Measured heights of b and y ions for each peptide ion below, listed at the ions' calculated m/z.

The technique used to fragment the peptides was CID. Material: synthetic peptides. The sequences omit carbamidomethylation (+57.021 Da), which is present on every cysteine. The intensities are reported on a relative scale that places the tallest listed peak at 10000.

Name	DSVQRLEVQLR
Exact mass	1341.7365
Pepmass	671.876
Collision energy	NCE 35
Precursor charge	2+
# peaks
203.066 / 9 b2,
288.203 / 78 y2,
293.651 / 2 b5^2,
302.135 / 25 b3,
350.193 / 12 b6^2,
379.232 / 4 y6^2,
414.714 / 15 b7^2,
416.262 / 186 y3,
430.193 / 11 b4,
457.283 / 88 y7^2,
464.248 / 29 b8^2,
515.330 / 1174 y4,
521.312 / 53 y8^2,
528.278 / 34 b9^2,
570.846 / 120 y9^2,
584.820 / 49 b10^2,
586.294 / 234 b5,
614.362 / 10000 y10^2,
644.373 / 374 y5,
699.378 / 94 b6,
757.457 / 712 y6,
828.421 / 978 b7,
913.558 / 11 y7,
927.489 / 345 b8,
1041.616 / 8 y8,
1055.548 / 426 b9,
1140.685 / 190 y9,
1168.632 / 460 b10

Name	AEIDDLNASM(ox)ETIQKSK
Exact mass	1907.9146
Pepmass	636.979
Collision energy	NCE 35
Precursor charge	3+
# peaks
201.087 / 384 b2,
234.145 / 15 y2,
302.195 / 3 y5^2,
314.171 / 146 b3,
362.240 / 18 y3,
417.240 / 14 y7^2,
429.198 / 79 b4,
490.298 / 44 y4,
490.758 / 44 y8^2,
534.274 / 54 y9^2,
544.225 / 83 b5,
603.382 / 32 y5,
626.814 / 601 y11^2,
657.309 / 27 b6,
683.356 / 331 y12^2,
704.430 / 8 y6,
740.869 / 664 y13^2,
771.352 / 13 b7,
798.383 / 3481 y14^2,
833.473 / 27 y7,
842.389 / 18 b8,
854.925 / 10000 y15^2,
929.421 / 17 b9,
980.508 / 11 y8,
1067.540 / 4 y9,
1076.456 / 2 b10,
1205.499 / 3 b11,
1252.620 / 11 y11,
1306.547 / 2 b12,
1547.689 / 2 b14

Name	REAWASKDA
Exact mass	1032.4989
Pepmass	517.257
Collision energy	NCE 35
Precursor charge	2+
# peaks
205.082 / 391 y2,
272.137 / 18 b4^2,
286.151 / 160 b2,
307.656 / 10 b5^2,
333.177 / 421 y3,
339.166 / 14 y6^2,
351.172 / 38 b6^2,
357.188 / 199 b3,
415.219 / 201 b7^2,
420.209 / 578 y4,
439.206 / 17 y8^2,
472.733 / 10000 b8^2,
491.246 / 275 y5,
543.267 / 699 b4,
614.305 / 2502 b5,
677.325 / 84 y6,
701.337 / 3289 b6,
748.362 / 135 y7,
829.432 / 1355 b7,
877.405 / 50 y8

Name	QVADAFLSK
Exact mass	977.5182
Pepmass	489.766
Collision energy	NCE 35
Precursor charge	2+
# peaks
147.113 / 464 y1,
228.134 / 1780 b2,
234.145 / 4814 y2,
283.171 / 246 y5^2,
299.171 / 306 b3,
347.229 / 6025 y3,
376.203 / 6655 y7^2,
414.198 / 219 b4,
425.737 / 220 y8^2,
485.235 / 29 b5,
494.297 / 4822 y4,
565.334 / 10000 y5,
632.304 / 80 b6,
680.361 / 6050 y6,
745.388 / 184 b7,
751.398 / 8711 y7,
832.420 / 297 b8,
850.467 / 403 y8

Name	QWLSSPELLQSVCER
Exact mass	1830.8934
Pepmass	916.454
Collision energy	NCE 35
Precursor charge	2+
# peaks
304.162 / 87 y2,
315.145 / 438 b2,
428.229 / 889 b3,
446.221 / 62 y7^2,
464.192 / 2219 y3,
515.261 / 464 b4,
563.261 / 712 y4,
567.285 / 546 y9^2,
602.293 / 591 b5,
615.811 / 1247 y10^2,
650.293 / 3657 y5,
659.327 / 303 y11^2,
699.346 / 18 b6,
702.843 / 441 y12^2,
759.385 / 580 y13^2,
778.351 / 3826 y6,
828.389 / 108 b7,
852.425 / 333 y14^2,
891.435 / 2654 y7,
941.473 / 150 b8,
1004.519 / 1157 y8,
1054.557 / 589 b9,
1133.562 / 198 y9,
1182.615 / 548 b10,
1230.615 / 10000 y10,
1269.647 / 341 b11,
1317.647 / 2449 y11,
1368.716 / 554 b12,
1404.679 / 2876 y12,
1517.763 / 2037 y13,
1657.789 / 293 b14

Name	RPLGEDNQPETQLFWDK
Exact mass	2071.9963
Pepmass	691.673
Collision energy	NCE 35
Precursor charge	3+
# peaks
254.161 / 690 b2,
262.140 / 927 y2,
277.158 / 18 b5^2,
298.147 / 28 y4^2,
334.672 / 56 b6^2,
367.245 / 549 b3,
391.693 / 1245 b7^2,
418.719 / 99 y6^2,
424.267 / 266 b4,
448.219 / 3779 y3,
455.723 / 10000 b8^2,
469.243 / 498 y7^2,
504.249 / 610 b9^2,
533.764 / 98 y8^2,
553.309 / 903 b5,
568.770 / 1346 b10^2,
582.290 / 8066 y9^2,
595.287 / 4014 y4,
619.294 / 1516 b11^2,
646.320 / 809 y10^2,
668.336 / 1154 b6,
683.323 / 1565 b12^2,
703.341 / 94 y11^2,
708.372 / 1802 y5,
739.865 / 5298 b13^2,
760.854 / 131 y12^2,
782.379 / 1495 b7,
813.400 / 5483 b14^2,
825.376 / 106 y13^2,
836.430 / 1131 y6,
853.886 / 130 y14^2,
906.439 / 4224 b15^2,
910.429 / 7568 y15^2,
910.438 / 7568 b8,
937.478 / 2001 y7,
963.953 / 1464 b16^2,
1007.490 / 13 b9,
1066.520 / 565 y8,
1136.533 / 252 b10,
1163.573 / 7119 y9,
1237.581 / 81 b11,
1291.632 / 31 y10,
1365.639 / 20 b12,
1405.675 / 3 y11,
1478.723 / 3 b13

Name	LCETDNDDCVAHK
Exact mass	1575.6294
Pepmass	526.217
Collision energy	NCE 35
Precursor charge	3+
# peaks
147.113 / 2 y1,
178.108 / 4 y3^2,
227.642 / 47 y4^2,
274.122 / 2788 b2,
284.172 / 333 y2,
355.209 / 649 y3,
365.171 / 1241 y6^2,
403.165 / 663 b3,
422.685 / 190 y7^2,
454.277 / 436 y4,
504.212 / 288 b4,
587.743 / 2228 y10^2,
614.308 / 797 y5,
619.239 / 530 b5,
715.769 / 452 b12^2,
729.335 / 740 y6,
732.280 / 10000 y12^2,
733.282 / 1665 b6,
844.362 / 288 y7,
848.309 / 296 b7,
958.405 / 231 y8,
963.336 / 206 b8,
1073.432 / 132 y9,
1123.367 / 83 b9,
1174.479 / 76 y10,
1222.435 / 9 b10,
1293.472 / 22 b11,
1303.522 / 1 y11